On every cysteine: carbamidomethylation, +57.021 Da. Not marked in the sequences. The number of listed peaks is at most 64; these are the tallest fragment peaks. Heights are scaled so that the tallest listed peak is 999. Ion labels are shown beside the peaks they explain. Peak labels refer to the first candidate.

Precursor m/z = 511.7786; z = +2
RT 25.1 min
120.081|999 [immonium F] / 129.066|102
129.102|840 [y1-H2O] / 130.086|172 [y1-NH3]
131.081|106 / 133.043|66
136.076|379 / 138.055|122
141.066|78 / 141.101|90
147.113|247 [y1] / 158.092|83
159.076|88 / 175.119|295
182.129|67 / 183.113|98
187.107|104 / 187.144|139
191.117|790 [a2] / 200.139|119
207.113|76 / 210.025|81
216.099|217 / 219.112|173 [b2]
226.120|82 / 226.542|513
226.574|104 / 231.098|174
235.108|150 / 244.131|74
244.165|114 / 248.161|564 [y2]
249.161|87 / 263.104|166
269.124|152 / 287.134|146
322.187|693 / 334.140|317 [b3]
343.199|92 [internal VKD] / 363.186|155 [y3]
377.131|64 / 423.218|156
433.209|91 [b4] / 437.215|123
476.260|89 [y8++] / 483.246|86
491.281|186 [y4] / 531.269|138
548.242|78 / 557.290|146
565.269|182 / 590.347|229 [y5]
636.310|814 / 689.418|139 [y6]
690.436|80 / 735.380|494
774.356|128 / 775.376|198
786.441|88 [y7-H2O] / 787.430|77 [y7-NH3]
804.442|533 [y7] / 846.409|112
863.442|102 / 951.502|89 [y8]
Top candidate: AFDVVKDTK
Conf.: near certain
PTMs: none | Chemical formula: C46H75N11O15 | Error: -1.7 ppm | Intensity explained: 43% | Cleavages seen: 8 of 8 | Protein: FecR family protein (CBS1_06385, A0ABX5QSA4) | Protein positions: 109-117 | Organism: Fervidobacterium changbaicum | Order taken from the database: none

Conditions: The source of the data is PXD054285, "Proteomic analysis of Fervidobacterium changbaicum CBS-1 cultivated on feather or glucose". organism=Fervidobacterium changbaicum. Conditions of this sample: strain: CBS-1; genome: CP026721. Enzymatic digestion was performed using trypsin. Mass spectrometer: Orbitrap Exploris 480.